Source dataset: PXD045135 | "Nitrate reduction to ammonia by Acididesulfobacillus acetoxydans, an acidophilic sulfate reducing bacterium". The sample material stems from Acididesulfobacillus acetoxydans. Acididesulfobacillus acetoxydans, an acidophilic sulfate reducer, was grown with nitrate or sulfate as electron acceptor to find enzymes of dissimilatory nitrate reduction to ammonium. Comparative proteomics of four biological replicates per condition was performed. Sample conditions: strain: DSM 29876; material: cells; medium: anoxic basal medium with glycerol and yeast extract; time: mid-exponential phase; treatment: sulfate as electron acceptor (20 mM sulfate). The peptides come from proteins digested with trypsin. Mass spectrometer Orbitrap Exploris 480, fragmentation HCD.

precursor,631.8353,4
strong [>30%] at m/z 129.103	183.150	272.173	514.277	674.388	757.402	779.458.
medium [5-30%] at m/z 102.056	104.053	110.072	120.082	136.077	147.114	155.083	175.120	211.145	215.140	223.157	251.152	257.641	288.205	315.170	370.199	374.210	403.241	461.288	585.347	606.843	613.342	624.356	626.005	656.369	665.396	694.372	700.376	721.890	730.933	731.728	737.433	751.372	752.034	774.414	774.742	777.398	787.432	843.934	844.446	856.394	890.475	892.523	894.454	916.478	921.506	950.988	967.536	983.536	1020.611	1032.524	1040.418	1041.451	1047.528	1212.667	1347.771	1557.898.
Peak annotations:
* 175.120 = y1
* 777.398 = y7
* 890.475 = y8
* 1212.667 = y11
* 606.843 = y11^2+
* 656.369 = y12^2+
* 721.890 = y13^2+
* 843.934 = y15^2+
* 894.454 = y16^2+
* 950.988 = y17^2+
* 1032.524 = y18^2+
* 251.152 = b2
* 461.288 = b4
* 624.356 = b5
* 737.433 = b6
* 967.536 = b8
* 694.372 = b18^3+
* 223.157 = a2
* 374.210 = int PIY
* 102.056 = imm E
* 104.053 = imm M
* 110.072 = imm H
* 120.082 = imm F
* 136.077 = imm Y
What it could be:
1) HIPIYLTEDMVGHKLGEFAPTR 98%
Mods: none; Error: +7.0 ppm; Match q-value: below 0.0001; From protein: Small ribosomal subunit protein uS19 (rpsS, A0A8S0Y1Z7); Organism: Acididesulfobacillus acetoxydans; Neutral mass: 2523.312 Da